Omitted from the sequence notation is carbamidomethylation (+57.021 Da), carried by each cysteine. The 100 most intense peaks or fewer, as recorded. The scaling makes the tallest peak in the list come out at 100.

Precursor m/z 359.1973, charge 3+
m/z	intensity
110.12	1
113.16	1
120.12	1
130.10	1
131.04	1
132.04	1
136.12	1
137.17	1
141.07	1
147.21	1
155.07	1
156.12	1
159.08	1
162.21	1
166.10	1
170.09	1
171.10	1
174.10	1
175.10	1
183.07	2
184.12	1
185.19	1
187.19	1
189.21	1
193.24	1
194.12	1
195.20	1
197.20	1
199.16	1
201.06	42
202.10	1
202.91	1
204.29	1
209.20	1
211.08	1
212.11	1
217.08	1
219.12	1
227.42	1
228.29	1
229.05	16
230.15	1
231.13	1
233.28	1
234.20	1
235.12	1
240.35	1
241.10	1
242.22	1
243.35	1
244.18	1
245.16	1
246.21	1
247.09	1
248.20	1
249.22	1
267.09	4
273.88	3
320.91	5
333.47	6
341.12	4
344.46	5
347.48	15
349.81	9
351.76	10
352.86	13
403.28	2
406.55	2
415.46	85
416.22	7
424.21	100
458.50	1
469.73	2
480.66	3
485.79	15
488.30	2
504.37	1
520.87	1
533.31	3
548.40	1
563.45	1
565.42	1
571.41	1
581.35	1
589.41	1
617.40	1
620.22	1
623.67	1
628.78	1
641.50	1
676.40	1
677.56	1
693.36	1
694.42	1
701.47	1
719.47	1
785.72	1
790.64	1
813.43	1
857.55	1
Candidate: DIQWHQIK[Label:13C(6)15N(2)]
Certainty: good, 95%
Calculated mass: 1074.5702 Da; Error: -0.1 ppm; Bonds covered: 4 of 7; Species: Staphylococcus aureus; Measured neutral mass: 1074.570 Da; Residues the ladder does not order: Q3-W4, Q6-K8
Assignments:
201.06: a2
229.05: b2
267.09: y4^2+
320.91: y7^3+
341.12: b5^2+
424.21: y6^2+
480.66: y7^2+
533.31: y4

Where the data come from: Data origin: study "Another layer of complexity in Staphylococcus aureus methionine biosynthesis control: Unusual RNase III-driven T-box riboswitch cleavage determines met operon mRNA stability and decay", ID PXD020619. The biological material was derived from Staphylococcus aureus subsp. aureus str. Newman. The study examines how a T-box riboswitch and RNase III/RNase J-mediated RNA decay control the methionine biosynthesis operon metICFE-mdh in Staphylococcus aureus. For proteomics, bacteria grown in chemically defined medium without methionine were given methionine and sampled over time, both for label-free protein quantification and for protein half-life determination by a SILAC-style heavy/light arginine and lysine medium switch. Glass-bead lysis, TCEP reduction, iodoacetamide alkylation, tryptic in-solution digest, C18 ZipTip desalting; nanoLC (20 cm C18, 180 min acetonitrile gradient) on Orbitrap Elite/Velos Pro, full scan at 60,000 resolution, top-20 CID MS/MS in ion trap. The sample: strain: Newman; material: cells; medium: chemically defined medium without methionine; treatment: methionine addition after methionine deprivation; dose: 10 mM methionine. Cleaved with trypsin. Low-resolution MS/MS; allow 0.5 m/z on fragment masses.